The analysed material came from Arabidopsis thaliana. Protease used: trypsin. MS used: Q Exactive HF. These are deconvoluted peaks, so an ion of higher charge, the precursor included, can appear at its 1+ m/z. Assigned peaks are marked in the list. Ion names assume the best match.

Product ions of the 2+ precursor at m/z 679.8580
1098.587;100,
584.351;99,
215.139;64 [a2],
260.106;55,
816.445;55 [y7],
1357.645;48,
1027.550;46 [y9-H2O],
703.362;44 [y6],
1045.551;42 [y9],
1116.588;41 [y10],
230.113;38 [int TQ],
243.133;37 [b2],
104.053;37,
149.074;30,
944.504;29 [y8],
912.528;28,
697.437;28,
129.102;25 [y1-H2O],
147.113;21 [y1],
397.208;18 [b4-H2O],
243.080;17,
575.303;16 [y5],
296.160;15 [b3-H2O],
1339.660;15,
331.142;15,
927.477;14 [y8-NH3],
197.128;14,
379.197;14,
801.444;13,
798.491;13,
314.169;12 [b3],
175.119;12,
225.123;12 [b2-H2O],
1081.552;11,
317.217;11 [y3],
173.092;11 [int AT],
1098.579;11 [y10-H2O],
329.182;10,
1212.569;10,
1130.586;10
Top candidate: ELATQIQEEAVK [90%]
Modified residues: none
Chemical formula: C58H99N15O22
Intensity explained: 49%
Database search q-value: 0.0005
Residues whose order the peaks leave open: E1-L2, A10-V11